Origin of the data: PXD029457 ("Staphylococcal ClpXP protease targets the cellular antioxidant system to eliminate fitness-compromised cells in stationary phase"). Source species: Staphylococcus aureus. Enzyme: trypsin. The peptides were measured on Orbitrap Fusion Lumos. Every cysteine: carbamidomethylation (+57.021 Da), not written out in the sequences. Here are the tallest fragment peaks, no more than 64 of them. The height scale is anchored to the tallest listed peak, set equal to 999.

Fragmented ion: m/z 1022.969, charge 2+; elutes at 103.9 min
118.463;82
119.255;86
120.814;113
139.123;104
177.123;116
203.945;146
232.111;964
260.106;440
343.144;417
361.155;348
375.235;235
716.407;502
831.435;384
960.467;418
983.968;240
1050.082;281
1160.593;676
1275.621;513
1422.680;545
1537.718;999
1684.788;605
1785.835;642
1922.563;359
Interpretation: CVTFDFDSLEDNQVTVR
Match probability: 99%
Modifications: only the fixed ones | Formula: C87H133N23O32S | Theoretical neutral mass: 2043.9208 Da | Intensity explained: 79% | Cleavages seen: 9 of 16 | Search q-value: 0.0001 | Source protein: Glycine--tRNA ligase (glyQS, P67034) | Protein positions: 422-438 | Organism: Staphylococcus aureus | Measured neutral mass: 2043.923 Da | Specificity: one end was not made by the enzyme | Order not fixed by the main ion series: C1-V2, S8-E10, N12-V14, T15-R17
Identified fragments: 232.111 a2 | 260.106 b2 | 343.144 b3-H2O | 361.155 b3 | 375.235 y3 | 716.407 y6 | 831.435 y7 | 1160.593 y10 | 1275.621 y11 | 1422.680 y12 | 1537.718 y13 | 1684.788 y14 | 1785.835 y15